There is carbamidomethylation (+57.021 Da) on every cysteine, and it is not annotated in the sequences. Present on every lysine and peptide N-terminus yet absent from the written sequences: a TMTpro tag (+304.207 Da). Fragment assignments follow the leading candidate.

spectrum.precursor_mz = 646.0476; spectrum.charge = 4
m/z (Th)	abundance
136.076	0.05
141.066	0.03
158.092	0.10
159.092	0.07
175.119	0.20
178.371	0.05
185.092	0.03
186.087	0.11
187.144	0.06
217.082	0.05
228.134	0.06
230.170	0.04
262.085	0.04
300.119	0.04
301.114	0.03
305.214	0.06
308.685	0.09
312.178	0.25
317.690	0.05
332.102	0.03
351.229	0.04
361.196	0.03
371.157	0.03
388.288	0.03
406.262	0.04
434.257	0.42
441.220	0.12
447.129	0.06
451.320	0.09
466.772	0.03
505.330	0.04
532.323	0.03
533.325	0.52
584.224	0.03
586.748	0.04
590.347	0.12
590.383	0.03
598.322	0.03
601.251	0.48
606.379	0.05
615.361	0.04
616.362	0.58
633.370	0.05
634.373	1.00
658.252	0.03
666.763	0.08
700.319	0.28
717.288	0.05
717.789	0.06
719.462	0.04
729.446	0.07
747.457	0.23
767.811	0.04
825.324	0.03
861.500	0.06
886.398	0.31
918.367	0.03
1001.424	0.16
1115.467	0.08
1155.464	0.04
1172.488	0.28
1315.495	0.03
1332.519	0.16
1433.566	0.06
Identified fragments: y1 (175.119) | y2 (312.178) | y3 (441.220) | y4 (601.251) | y5 (700.319) | y6 (886.398) | y7 (1001.424) | y8 (1115.467) | y9 (1172.488) | y9++ (586.748) | y10 (1332.519) | y10++ (666.763) | y11 (1433.566) | y11++ (717.288) | y12++ (767.811) | y13++ (825.324) | b1 (434.257) | b2 (533.325) | b3 (634.373) | b4 (747.457) | b5 (861.500) | y1-NH3 (158.092) | y4-NH3 (584.224) | y9-NH3 (1155.464) | y10-NH3 (1315.495) | y10-NH3++ (658.252) | b3-H2O (616.362) | b4-H2O (729.446) | a1 (406.262) | a2 (505.330) | a3 (606.379) | a4 (719.462) | int. NA (186.087) | int. DT (217.082) | int. IN (228.134) | int. TC (262.085) | int. NAD (301.114) | int. CGN (332.102) | int. CGND (447.129) | imm. W (159.092) | whole tag (305.214) | y11++ 13C (717.789)
Match: EVTINADTTCGNDWVCEHR
Probability correct: 99%
Elemental formula: C100[13C]7H166N30[15N]2O38S2 | Monoisotopic mass: 2580.1658 Da | Precursor error: -1.7 ppm | Share of listed intensity explained: 86% | Bonds covered: 18 of 18 | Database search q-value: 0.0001 | Precursor neutral mass: 2580.161 Da | Stretches of unproven order: none

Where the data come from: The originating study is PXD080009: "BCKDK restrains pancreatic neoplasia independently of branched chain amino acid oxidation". Species: Mus musculus. Recorded for this sample: material: pancreas tissue; extract: phosphopeptide enrichment (Fe-NTA). Proteolysis: trypsin. Acquisition: HCD on Orbitrap Fusion Lumos.